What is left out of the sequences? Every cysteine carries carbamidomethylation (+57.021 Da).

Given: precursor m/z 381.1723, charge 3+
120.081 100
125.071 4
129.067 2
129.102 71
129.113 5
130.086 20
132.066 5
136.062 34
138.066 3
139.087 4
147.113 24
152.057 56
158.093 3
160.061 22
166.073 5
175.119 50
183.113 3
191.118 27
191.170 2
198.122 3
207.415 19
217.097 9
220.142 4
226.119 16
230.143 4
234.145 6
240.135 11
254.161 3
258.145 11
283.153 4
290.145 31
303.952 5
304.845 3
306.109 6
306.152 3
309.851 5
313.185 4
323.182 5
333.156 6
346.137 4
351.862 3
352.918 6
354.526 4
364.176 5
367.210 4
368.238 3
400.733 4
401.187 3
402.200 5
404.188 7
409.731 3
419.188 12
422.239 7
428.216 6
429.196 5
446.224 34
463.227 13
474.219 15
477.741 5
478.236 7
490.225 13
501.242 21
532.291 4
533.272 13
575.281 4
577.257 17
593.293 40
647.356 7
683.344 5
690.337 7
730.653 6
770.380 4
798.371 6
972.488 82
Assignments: 175.119 (y1 +R), 290.145 (y2 +D), 419.188 (y3 +E), 490.225 (y4 +A), 577.257 (y5 +S), 690.337 (y6 +L), 129.067 (b2 +AG), 158.093 (y1-NH3), 972.488 (y9-H3PO4), 129.113 (Imm-R)
Rank 1: AGS(ph)RLSAEDR
Confidence: 0.98
Theoretical neutral mass: 1140.4925 Da
Mass error: +2.3 ppm
Matched intensity: 23%
Bond coverage: 7 of 9
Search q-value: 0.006
Taxon: Mus musculus
Observed mass: 1140.495 Da
Residues whose order the peaks leave open: A1-G2, S3-R4

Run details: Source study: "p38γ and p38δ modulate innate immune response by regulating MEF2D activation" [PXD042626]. The biological material was derived from Mus musculus. The study asks which substrates the alternative p38 kinases p38γ and p38δ phosphorylate in LPS-stimulated macrophages, using mice expressing kinase-inactive p38γ and lacking p38δ (KIKO), double knockout mice and wild type. Peritoneal macrophages, unstimulated or LPS-stimulated, were compared by phosphoproteomics in triplicate. Peritoneal macrophage lysate (0.5 mg) reduced with TCEP, alkylated with chloroacetamide, trypsin digested; TiO2 phosphopeptide enrichment, HLB desalting; nano reversed-phase LC 240-min gradient, Q Exactive, top-12 data-dependent HCD; PEAKS search. Peptides were generated by digestion with trypsin. Recorded on Q Exactive HF.